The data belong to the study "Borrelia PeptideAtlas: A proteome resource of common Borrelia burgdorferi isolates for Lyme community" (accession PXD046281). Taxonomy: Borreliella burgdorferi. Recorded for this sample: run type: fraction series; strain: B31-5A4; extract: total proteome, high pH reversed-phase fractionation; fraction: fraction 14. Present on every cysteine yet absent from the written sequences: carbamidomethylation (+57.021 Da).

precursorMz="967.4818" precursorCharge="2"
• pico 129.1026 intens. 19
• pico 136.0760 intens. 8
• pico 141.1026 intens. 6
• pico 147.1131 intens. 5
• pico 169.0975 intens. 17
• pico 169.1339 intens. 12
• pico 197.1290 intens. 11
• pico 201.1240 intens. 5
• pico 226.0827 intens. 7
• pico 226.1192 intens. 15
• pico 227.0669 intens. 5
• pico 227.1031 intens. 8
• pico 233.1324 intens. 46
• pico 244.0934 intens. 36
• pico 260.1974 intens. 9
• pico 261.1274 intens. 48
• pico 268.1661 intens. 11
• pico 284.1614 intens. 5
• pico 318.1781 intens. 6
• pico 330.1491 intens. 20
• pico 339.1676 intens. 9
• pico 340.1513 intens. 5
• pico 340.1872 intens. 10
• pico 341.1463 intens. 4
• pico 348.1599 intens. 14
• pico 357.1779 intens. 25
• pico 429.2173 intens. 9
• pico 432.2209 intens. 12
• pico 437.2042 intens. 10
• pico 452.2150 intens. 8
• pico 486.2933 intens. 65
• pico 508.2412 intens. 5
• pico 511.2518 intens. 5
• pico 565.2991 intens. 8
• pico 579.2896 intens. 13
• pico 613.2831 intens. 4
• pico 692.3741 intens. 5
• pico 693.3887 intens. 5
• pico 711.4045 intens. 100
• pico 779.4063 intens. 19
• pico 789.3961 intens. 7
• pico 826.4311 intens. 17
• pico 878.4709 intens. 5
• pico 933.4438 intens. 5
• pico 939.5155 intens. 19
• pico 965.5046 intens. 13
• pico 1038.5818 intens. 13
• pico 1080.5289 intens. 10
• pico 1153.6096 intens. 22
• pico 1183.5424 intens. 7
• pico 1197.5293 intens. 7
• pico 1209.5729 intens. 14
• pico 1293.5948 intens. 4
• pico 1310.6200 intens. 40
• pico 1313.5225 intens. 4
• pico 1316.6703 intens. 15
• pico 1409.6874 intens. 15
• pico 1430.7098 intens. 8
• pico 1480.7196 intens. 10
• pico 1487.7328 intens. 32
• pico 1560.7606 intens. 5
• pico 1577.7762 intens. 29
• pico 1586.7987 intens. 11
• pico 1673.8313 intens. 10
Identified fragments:
147.11,y1 +K
260.20,y2 +L
486.29,y4 +PE
711.40,y6 +PQ
826.43,y7 +D
939.52,y8 +L
1038.58,y9 +V
1153.61,y10 +D
1316.67,y11 +Y
1430.71,y12 +N
1487.73,y13 +G
1586.80,y14 +V
1673.83,y15 +S
261.13,b2 +M[+15.9949]L
348.16,b3 +S
129.10,y1-18
693.39,y6-18
197.13,b2-64
284.16,b3-64
330.15,b3-18
429.22,b4-18
233.13,a2
201.12,internal-LS
226.12,internal-PQ
227.10,internal-PE
340.19,internal-PEL
341.15,internal-DPQ
452.22,internal-PQPE
565.30,internal-PQPEL
136.08,immonium Y
Match: M[+15.9949]LSVGNYDVLDPQPELK - almost certain, 99%
Molecular formula: C85H136N20O29S
Calculated monoisotopic mass: 1932.9503 Da
Precursor mass error: -0.6 ppm
Explained intensity: 59%
Precursor neutral mass: 1932.949 Da
Order not fixed by the main ion series: M1-L2, P12-Q13, P14-E15